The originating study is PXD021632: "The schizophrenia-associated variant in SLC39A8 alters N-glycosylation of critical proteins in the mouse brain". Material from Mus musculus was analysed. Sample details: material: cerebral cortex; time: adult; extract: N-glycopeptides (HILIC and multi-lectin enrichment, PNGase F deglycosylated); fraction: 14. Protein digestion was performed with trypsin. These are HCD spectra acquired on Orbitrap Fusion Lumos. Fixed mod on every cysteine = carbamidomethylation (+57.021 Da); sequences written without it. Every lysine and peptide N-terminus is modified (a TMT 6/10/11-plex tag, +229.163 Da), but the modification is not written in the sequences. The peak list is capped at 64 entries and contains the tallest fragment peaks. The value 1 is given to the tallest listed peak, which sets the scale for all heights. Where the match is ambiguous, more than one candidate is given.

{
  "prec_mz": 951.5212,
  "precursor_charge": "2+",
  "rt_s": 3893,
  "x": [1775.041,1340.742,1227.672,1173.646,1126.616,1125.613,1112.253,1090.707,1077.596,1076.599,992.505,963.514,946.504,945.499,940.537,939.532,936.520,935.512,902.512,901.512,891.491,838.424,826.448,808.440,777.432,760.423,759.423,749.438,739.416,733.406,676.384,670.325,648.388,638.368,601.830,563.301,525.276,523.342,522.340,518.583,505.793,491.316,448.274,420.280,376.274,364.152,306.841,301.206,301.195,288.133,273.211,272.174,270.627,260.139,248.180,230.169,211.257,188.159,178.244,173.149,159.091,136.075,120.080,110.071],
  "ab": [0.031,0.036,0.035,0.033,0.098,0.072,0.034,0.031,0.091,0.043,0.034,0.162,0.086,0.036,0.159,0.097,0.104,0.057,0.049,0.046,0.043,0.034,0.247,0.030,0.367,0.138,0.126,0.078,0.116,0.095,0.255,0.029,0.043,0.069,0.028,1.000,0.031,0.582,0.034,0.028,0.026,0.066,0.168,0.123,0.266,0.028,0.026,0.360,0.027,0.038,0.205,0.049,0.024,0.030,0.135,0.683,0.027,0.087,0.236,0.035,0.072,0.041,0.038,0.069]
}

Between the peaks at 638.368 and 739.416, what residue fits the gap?
The gap comes to 101.048. The residue that fits is threonine (T), residue mass 101.048.

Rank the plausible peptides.
1. AFN(+0.98)LTWISTDFK, 99%

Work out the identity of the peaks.
376.274 [y1] | 523.342 [y2] | 638.368 [y3] | 739.416 [y4] | 826.448 [y5] | 939.532 [y6] | 1125.613 [y7] | 301.206 [b1] | 448.274 [b2] | 563.301 [b3] | 676.384 [b4] | 777.432 [b5] | 963.514 [b6] | 1076.599 [b7] | 808.440 [y5-18] | 759.423 [b5-18] | 945.499 [b6-18] | 273.211 [a1] | 420.280 [a2] | 648.388 [a4] | 749.438 [a5] | 935.512 [a6] | 260.139 [internal TW-28] | 288.133 [internal TW] | 364.152 [internal TDF] | 120.080 [imm(F)] | 159.091 [imm(W)] | 230.169 [whole tag] | 1126.616 [y7 iso1]